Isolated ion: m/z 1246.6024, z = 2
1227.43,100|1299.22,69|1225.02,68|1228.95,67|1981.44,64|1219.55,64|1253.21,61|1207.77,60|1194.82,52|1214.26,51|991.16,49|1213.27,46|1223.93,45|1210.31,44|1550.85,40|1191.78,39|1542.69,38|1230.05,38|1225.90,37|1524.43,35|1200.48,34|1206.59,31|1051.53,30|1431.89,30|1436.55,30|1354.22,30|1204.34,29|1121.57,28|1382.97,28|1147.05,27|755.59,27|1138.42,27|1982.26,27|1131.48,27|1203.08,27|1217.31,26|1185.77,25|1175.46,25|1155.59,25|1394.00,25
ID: DPADIPWGDAGVDFVVEASGVFTK
Chance of being right: 60%
Peak labels: [(991.16, "y19(2+)"), (1131.48, "y22-18(2+)")]

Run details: Sample species: Selaginella moellendorffii. Co-fractionation mass spectrometry of a native protein extract from the spike moss Selaginella moellendorffii to discover conserved protein complexes. One extract from green tissue was separated by size exclusion chromatography and by a triple-column ion exchange series, and each fraction was analysed by LC-MS/MS. Sample conditions: run type: fraction series; material: green tissue; extract: native protein extract, size exclusion chromatography; fraction: SEC fraction 23. The proteins had been digested by trypsin. Instrument: Orbitrap Fusion Lumos. Fragment m/z values are accurate only to about 0.5.